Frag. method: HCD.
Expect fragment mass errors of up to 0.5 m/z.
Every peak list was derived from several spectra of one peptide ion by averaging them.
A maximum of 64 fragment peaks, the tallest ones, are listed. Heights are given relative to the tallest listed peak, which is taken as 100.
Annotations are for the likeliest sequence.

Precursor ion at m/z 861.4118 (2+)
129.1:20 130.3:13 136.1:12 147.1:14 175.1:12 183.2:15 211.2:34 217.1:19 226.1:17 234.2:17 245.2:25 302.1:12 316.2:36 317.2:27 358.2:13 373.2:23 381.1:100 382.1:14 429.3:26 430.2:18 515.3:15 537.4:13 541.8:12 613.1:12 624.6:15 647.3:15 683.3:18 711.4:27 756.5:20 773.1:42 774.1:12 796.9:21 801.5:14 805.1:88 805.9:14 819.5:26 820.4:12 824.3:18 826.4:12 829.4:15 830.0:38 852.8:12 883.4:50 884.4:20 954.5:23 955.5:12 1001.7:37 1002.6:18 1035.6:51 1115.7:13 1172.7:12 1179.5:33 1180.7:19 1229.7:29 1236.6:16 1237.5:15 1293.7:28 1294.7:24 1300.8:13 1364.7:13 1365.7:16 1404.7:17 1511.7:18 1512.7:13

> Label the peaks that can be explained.
y1-18 (129.1) | y1 (147.1) | a2 (183.2) | b2 (211.2) | y2-17 (217.1) | y2 (234.2) | b3 (358.2) | y3 (381.1) | y3+i (382.1) | b4 (429.3) | a6 (515.3) | y5 (537.4) | y11(2+) (541.8) | y14(2+) (647.3) | y7 (711.4) | y16(2+) (756.5) | y17(2+) (805.1) | y8 (826.4) | y9 (883.4) | y9+i (884.4) | y10 (954.5) | y10+i (955.5) | y12 (1179.5) | y12+i (1180.7) | y13 (1236.6) | y13+i (1237.5) | y14 (1293.7) | y14+i (1294.7) | y15 (1364.7) | y16 (1511.7) | y16+i (1512.7)

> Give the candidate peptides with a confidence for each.
IPFAGGPQAGDSSGVM(ox)SK (prob. 0.99)

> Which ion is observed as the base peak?
mz=381.1; ion=y3; description=the last 3 residues (MSK), charge 1+

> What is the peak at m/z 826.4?
m/z 826.4 is y8: the last 8 residues (DSSGVMSK), charge 1+.